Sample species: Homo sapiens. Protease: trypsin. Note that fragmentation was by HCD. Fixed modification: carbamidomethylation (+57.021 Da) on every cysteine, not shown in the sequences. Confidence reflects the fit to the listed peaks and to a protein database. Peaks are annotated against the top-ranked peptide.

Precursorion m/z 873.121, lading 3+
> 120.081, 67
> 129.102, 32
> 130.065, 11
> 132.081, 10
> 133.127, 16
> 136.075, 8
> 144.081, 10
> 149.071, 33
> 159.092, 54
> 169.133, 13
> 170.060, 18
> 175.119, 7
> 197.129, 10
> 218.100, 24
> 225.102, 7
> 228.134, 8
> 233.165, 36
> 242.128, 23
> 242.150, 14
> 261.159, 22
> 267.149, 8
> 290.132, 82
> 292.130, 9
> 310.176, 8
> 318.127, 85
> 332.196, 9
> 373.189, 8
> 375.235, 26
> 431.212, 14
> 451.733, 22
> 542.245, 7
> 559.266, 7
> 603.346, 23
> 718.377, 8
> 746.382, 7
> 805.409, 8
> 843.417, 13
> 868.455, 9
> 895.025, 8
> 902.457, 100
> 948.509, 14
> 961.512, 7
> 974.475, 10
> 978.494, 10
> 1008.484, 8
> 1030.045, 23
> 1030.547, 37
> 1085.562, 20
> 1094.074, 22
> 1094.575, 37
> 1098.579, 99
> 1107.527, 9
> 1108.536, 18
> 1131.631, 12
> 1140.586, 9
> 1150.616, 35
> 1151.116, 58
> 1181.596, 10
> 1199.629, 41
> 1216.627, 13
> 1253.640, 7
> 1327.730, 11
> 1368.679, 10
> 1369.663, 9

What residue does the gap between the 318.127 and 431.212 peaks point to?
The residue matching the gap of 113.085 is leucine or isoleucine (L/I), residue mass 113.084.

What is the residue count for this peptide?
Residue count: 22.

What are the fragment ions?
immonium Y = 136.08 | immonium W = 159.09 | PV-CO internal = 169.13 | y1 = 175.12 | PV internal = 197.13 | NL internal = 228.13 | IQ internal = 242.15 | a2 = 290.13 | QY internal = 292.13 | b2 = 318.13 | MIQ internal = 373.19 | y3 = 375.24 | b3 = 431.21 | y8++ = 451.73 | b4-NH3 = 542.25 | b4 = 559.27 | y5 = 603.35 | y6 = 718.38 | y7 = 805.41 | y8 = 902.46 | y17++ = 948.51 | y18++ = 1030.05 | y18++ isotope = 1030.55 | y19-NH3++ = 1085.56 | y19++ = 1094.07 | y19++ isotope = 1094.58 | y10 = 1098.58 | y20++ = 1150.62 | y20++ isotope = 1151.12 | y11 = 1199.63 | y12 = 1327.73

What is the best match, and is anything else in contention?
{"WMIQYNNLNLKTPVPSDIDISR": 0.99}

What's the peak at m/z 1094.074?
Ion y19++ is the peak at m/z 1094.074: the last 19 residues (QYNNLNLKTPVPSDIDISR), charge 2+.

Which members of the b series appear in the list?
b2, b3 and b4.